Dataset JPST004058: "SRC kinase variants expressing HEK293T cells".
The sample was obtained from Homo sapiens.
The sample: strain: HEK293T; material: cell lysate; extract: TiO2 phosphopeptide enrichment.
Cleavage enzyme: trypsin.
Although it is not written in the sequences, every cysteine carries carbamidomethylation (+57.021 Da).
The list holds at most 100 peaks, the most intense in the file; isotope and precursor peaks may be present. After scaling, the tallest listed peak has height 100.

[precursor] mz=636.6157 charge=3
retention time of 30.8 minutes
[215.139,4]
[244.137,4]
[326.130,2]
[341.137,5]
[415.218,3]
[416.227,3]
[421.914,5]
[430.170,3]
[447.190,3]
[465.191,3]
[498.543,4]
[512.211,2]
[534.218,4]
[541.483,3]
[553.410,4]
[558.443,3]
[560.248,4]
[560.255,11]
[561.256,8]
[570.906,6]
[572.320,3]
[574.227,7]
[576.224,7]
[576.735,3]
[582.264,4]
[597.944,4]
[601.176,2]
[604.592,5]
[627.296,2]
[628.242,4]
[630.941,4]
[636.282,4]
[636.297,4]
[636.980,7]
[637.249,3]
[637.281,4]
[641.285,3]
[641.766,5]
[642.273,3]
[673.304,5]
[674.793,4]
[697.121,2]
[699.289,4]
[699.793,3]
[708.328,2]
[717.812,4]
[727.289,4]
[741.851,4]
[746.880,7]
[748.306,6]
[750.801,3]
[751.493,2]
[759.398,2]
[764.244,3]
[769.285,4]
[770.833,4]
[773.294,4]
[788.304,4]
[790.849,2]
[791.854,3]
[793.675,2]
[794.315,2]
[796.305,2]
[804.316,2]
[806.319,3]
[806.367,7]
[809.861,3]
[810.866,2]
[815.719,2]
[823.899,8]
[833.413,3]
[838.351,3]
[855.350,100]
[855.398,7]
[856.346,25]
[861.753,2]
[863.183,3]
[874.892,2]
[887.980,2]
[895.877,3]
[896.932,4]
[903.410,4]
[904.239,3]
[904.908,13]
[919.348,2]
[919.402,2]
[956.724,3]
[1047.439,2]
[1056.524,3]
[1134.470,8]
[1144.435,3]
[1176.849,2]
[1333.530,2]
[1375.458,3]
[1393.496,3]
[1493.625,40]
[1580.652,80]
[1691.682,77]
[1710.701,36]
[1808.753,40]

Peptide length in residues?
Residue count: 16.

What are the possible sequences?
- VVESPDFSKDEDY(+79.97)LGK (high, 99%)

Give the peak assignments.
415.218 b4, 447.190 int. SPDF, 560.248 y4, 627.296 b6, 630.941 precursor-NH3+++, 674.793 b12++, 796.305 b13++, 804.316 y6, 855.350 y14++, 895.877 y15-H2O++, 919.348 y7, 1047.439 y8, 1134.470 y9, 1493.625 y12, 1580.652 y13, 1691.682 y14-H2O, 1808.753 y15

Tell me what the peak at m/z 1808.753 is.
m/z 1808.753 is identified as y15, representing the last 15 residues (VESPDFSKDEDYLGK), charge 1+.

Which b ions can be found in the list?
b4, b6, b12 and b13.

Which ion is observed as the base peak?
m/z 855.350 represents y14++, namely the last 14 residues (ESPDFSKDEDYLGK), charge 2+.

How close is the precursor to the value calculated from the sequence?
The expected m/z is 636.6152, making the error +0.8 ppm.